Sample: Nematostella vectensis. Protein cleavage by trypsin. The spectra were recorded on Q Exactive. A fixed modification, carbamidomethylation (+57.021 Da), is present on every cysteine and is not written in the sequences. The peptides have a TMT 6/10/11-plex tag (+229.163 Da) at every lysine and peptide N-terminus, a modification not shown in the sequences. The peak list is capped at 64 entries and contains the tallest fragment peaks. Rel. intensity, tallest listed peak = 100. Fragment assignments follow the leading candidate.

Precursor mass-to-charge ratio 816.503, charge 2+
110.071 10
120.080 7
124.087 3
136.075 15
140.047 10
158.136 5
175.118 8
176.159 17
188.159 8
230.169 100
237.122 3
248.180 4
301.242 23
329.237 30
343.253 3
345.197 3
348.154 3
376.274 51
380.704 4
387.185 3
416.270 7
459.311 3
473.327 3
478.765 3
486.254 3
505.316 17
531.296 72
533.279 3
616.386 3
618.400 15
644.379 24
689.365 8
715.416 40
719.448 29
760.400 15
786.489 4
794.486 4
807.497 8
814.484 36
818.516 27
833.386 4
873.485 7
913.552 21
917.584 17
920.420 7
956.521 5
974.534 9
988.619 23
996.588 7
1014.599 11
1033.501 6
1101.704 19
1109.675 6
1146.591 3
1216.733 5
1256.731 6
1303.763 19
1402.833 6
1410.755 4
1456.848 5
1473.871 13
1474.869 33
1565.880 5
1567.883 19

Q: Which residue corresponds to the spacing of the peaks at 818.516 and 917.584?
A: The peaks are 99.068 apart, matching valine (V) with residue mass 99.068.

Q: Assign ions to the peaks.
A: 230.169 [tag ion] | 301.242 [a1] | 329.237 [b1] | 376.274 [y1] | 387.185 [internal SDIA] | 416.270 [b2] | 505.316 [y2] | 531.296 [b3] | 616.386 [a4] | 618.400 [y3] | 644.379 [b4] | 715.416 [b5] | 719.448 [y4] | 786.489 [a6] | 807.497 [parent-H2O^2+] | 814.484 [b6] | 818.516 [y5] | 913.552 [b7] | 917.584 [y6] | 988.619 [y7] | 996.588 [b8-H2O] | 1014.599 [b8] | 1101.704 [y8] | 1109.675 [b9-H2O] | 1216.733 [y9] | 1256.731 [b10] | 1303.763 [y10]

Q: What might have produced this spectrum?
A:
- VSDIAVVTLEK	0.99